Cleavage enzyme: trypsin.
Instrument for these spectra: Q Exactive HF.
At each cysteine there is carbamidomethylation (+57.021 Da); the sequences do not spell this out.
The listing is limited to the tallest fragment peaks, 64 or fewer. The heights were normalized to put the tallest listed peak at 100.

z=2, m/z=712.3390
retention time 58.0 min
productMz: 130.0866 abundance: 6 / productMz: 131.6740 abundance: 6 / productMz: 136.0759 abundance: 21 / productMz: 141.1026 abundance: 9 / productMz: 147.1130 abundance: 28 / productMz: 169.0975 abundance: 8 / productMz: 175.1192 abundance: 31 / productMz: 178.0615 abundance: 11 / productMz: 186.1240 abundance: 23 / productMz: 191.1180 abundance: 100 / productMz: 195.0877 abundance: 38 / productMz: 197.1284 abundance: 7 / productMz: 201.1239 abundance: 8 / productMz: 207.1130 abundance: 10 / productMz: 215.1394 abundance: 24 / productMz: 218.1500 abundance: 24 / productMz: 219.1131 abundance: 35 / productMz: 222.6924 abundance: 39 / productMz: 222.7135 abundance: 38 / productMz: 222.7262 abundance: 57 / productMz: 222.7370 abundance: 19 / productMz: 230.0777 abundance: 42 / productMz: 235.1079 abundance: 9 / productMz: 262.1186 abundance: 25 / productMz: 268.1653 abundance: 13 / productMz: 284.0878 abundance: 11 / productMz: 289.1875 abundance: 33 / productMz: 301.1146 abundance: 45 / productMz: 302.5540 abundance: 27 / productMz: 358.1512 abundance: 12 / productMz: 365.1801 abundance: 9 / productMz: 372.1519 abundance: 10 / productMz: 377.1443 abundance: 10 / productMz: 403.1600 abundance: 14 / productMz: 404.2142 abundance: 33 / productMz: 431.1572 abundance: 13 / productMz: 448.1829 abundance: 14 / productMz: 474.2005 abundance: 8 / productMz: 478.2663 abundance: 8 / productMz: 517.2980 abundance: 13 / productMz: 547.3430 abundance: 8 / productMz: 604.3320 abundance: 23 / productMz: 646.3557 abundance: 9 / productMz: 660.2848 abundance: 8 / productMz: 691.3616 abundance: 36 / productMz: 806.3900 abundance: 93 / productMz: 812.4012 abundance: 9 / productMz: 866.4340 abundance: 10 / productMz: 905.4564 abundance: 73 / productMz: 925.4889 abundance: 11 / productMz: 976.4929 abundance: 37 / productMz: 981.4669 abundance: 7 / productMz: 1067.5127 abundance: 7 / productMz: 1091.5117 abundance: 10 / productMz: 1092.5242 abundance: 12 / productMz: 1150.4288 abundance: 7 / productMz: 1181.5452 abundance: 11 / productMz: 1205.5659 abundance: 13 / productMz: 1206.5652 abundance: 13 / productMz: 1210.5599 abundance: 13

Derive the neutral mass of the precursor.
In daltons, 1422.663, from (m/z − 1.00728) × 2.

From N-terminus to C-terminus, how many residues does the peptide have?
Its length is 14 residues.

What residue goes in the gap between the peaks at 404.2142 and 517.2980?
A residue mass of 113.0841, that of leucine or isoleucine (L/I), matches the observed gap of 113.0838.

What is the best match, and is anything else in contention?
1. AFNDAVDSSLDAAK, 99%

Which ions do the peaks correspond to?
m/z 147.1130: y1
m/z 218.1500: y2
m/z 289.1875: y3
m/z 404.2142: y4
m/z 517.2980: y5
m/z 604.3320: y6
m/z 691.3616: y7
m/z 806.3900: y8
m/z 905.4564: y9
m/z 976.4929: y10
m/z 1205.5659: y12
m/z 219.1131: b2
m/z 448.1829: b4
m/z 130.0866: y1-NH3
m/z 201.1239: y2-NH3
m/z 431.1572: b4-NH3
m/z 191.1180: a2
m/z 230.0777: internal ND
m/z 262.1186: internal FN
m/z 301.1146: internal NDA
m/z 377.1443: internal FND
m/z 1206.5652: y12 isotope